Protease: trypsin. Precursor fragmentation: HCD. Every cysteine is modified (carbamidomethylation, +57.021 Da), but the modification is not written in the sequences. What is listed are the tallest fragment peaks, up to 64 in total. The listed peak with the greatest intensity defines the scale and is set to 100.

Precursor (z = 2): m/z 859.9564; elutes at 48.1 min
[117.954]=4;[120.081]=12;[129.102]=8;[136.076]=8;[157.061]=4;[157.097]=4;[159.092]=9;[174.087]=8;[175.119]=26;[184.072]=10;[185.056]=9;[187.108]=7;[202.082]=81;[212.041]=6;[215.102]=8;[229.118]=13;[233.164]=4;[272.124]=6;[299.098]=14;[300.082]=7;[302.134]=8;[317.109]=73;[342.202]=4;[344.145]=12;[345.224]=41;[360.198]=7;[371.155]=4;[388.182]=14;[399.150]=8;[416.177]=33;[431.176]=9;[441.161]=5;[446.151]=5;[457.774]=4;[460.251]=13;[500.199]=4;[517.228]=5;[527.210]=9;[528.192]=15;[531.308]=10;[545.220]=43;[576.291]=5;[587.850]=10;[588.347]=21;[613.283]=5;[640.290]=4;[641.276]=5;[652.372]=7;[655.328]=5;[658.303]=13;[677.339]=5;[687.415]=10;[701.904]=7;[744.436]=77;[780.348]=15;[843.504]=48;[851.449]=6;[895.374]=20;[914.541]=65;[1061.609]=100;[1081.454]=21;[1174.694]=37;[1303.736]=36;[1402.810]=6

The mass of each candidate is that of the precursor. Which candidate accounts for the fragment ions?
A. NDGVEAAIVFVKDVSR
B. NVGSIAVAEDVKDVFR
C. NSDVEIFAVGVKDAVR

The answer is NSDVEIFAVGVKDAVR, option C. b and y ions matched: 1 for A, 1 for B and 22 for C.

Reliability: 99%
Peaks accounted for: [(175.119, "y1"), (345.224, "y3"), (460.251, "y4"), (588.347, "y5"), (687.415, "y6"), (744.436, "y7"), (843.504, "y8"), (914.541, "y9"), (457.774, "y9²⁺"), (1061.609, "y10"), (531.308, "y10²⁺"), (1174.694, "y11"), (587.850, "y11²⁺"), (1303.736, "y12"), (652.372, "y12²⁺"), (1402.810, "y13"), (701.904, "y13²⁺"), (202.082, "b2"), (317.109, "b3"), (416.177, "b4"), (545.220, "b5"), (658.303, "b6"), (184.072, "b2-H2O"), (185.056, "b2-NH3"), (299.098, "b3-H2O"), (300.082, "b3-NH3"), (399.150, "b4-NH3"), (527.210, "b5-H2O"), (528.192, "b5-NH3"), (640.290, "b6-H2O"), (641.276, "b6-NH3"), (174.087, "a2"), (388.182, "a4"), (517.228, "a5"), (851.449, "precursor-NH3²⁺"), (129.102, "int. VG-CO"), (157.097, "int. VG"), (187.108, "int. DV-CO"), (215.102, "int. DV"), (229.118, "int. VE"), (302.134, "int. SDV"), (342.202, "int. VEI"), (344.145, "int. DVE"), (431.176, "int. SDVE"), (120.081, "immonium F")]